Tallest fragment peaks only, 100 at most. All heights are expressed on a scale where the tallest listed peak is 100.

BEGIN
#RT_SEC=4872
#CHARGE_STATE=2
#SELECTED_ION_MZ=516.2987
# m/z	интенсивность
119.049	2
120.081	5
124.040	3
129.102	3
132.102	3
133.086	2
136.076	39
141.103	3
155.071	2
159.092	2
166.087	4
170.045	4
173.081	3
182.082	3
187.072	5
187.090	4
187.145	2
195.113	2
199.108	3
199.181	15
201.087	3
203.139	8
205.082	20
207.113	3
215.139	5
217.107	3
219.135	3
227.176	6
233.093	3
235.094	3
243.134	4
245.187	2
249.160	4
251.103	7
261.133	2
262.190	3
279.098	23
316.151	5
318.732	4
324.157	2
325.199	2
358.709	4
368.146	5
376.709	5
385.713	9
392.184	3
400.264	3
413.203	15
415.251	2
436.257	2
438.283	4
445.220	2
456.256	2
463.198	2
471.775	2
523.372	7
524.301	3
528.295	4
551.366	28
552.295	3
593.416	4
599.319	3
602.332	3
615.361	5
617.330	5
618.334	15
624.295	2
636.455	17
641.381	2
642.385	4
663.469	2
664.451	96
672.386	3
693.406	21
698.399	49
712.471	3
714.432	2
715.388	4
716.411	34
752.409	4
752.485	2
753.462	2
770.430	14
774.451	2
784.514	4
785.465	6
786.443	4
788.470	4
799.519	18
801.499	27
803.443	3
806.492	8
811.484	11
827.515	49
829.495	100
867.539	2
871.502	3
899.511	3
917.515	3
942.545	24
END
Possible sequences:
* APRLLIYDA [99%]
Molecular formula: C48H78N12O13
Calculated monoisotopic mass: 1030.5811 Da
Intensity explained: 36%
Bonds covered: 6 of 8
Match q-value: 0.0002
Measured neutral mass: 1030.583 Da
Ion assignments: y2+ (205.082), y3+ (368.146), b3+ (325.199), b4+ (438.283), b5+ (551.366), b6+ (664.451), b7+ (827.515), b8+ (942.545), b8++ (471.775), y2-H2O+ (187.072), a2+ (141.103), a5+ (523.372), a6+ (636.455), a7+ (799.519), int IYD (392.184), int PRLLI (593.416), imm(Y) (136.076)

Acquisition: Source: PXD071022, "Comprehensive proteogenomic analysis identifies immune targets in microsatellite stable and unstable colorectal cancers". The biological material was derived from Homo sapiens. Experimental condition: material: primary tumor tissue (large intestine); clinical group: mucinous adenocarcinoma; extract: HLA class I peptides (W6/32 immunoprecipitation). The peptides were measured without protease digestion. Spectra from Orbitrap Ascend.